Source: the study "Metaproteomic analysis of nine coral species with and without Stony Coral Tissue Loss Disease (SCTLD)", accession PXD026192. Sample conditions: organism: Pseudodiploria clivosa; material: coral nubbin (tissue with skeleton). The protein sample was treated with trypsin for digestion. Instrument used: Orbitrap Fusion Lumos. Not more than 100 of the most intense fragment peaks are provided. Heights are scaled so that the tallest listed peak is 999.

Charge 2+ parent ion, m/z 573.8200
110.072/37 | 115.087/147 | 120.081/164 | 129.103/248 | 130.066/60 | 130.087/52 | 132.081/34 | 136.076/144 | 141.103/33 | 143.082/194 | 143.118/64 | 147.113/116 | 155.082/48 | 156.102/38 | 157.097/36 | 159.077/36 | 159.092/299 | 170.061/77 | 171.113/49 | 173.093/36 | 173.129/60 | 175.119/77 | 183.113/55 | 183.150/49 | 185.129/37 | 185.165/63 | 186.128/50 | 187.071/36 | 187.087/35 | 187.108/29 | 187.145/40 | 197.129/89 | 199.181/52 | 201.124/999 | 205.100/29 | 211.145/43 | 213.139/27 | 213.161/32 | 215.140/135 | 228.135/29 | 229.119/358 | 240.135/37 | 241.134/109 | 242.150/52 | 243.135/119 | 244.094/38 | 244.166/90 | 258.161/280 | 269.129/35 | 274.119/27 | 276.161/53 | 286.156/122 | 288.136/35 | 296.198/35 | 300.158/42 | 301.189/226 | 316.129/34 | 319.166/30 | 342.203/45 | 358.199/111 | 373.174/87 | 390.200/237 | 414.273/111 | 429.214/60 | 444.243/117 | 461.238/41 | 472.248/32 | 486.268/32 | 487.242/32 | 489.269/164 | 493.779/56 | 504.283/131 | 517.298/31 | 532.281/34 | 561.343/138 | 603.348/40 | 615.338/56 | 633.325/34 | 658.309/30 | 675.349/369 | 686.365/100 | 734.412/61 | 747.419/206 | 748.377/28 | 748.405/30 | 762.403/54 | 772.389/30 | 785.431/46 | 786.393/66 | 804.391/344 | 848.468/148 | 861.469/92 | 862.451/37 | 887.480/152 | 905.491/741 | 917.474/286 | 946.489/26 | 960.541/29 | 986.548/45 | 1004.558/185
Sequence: AAVGTWFLGPK [almost certain, 99%]
PTMs: none
Chemical formula: C56H83N13O13
Calculated mass: 1145.6233 Da
Precursor error: +1.8 ppm
Matched intensity: 34%
Bond coverage: 9 of 10
Precursor neutral mass: 1145.625 Da
Peak identities: 115.087 a2 | 120.081 F immonium | 129.103 y1-H2O | 130.087 y1-NH3 | 143.082 b2 | 147.113 y1 | 159.092 W immonium | 228.135 internal-AVG | 242.150 b3 | 244.166 y2 | 301.189 y3 | 414.273 y4 | 444.243 y8-H2O^2+ | 493.779 y9-H2O^2+ | 561.343 y5 | 747.419 y6 | 848.468 y7 | 887.480 y8-H2O | 905.491 y8 | 986.548 y9-H2O | 1004.558 y9